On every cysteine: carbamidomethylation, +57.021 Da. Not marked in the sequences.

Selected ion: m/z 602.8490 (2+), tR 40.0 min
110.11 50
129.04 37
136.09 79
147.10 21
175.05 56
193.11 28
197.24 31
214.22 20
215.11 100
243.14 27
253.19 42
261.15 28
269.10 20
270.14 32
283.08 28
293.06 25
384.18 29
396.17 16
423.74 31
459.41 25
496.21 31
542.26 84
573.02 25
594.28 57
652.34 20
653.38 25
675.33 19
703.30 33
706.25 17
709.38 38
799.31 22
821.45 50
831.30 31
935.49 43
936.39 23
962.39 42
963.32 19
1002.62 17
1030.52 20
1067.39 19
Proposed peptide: IRNPVEHALR, probability 0.99
Chemical formula: C52H89N19O14; Calculated mass: 1203.6836 Da; Precursor error: -0.2 ppm; Share of listed intensity explained: 40%; Taxon: Salmonella phage; Measured neutral mass: 1203.683 Da; Stretches of unproven order: I1-R2, P4-E6, A8-L9
Fragment assignments:
175.05,y_1
496.21,y_4
821.45,y_7
935.49,y_8
270.14,b_2
384.18,b_3
709.38,b_6
423.74,b_7^2
1030.52,b_9
706.25,y_6-18
253.19,b_2-17
459.41,b_8^2 or y_8-18^2
594.28,p-18^2
110.11,immonium H
936.39,y_8 iso1

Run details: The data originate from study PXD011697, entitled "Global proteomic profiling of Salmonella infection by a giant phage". The sample analysed here came from Salmonella phage SPN3US. Sample conditions: material: cells; medium: M9CA medium with glucose. The peptides come from proteins digested with trypsin. Spectra from Orbitrap Fusion Lumos. Expect fragment mass errors of up to 0.5 m/z.